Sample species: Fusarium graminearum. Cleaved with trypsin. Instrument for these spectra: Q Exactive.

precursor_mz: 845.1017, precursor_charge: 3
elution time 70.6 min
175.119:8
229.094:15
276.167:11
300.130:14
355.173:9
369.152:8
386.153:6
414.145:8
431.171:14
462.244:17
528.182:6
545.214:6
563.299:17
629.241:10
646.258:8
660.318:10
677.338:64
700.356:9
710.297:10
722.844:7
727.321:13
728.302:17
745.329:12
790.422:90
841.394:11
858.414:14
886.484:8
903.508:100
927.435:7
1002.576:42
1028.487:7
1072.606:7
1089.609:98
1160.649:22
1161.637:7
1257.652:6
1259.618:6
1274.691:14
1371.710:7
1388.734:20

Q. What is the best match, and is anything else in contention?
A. AGGNMNTVLSTVNNASVLLNTWTR
Reliability: 0.99

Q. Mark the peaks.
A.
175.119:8 y(1)
229.094:15 int. NN
276.167:11 y(2)
300.130:14 b(4)
355.173:9 unassigned
369.152:8 unassigned
386.153:6 unassigned
414.145:8 b(5)-NH3
431.171:14 b(5)
462.244:17 y(3)
528.182:6 b(6)-NH3
545.214:6 b(6)
563.299:17 y(4)
629.241:10 b(7)-NH3
646.258:8 b(7)
660.318:10 y(5)-NH3
677.338:64 y(5)
700.356:9 unassigned
710.297:10 unassigned
722.844:7 unassigned
727.321:13 b(8)-H2O
728.302:17 b(8)-NH3
745.329:12 b(8)
790.422:90 y(6)
841.394:11 b(9)-NH3
858.414:14 b(9)
886.484:8 y(7)-NH3
903.508:100 y(7)
927.435:7 b(10)-H2O
1002.576:42 y(8)
1028.487:7 b(11)-H2O
1072.606:7 unassigned
1089.609:98 y(9)
1160.649:22 y(10)
1161.637:7 unassigned
1257.652:6 y(11)-NH3
1259.618:6 b(13)
1274.691:14 y(11)
1371.710:7 y(12)-NH3
1388.734:20 y(12)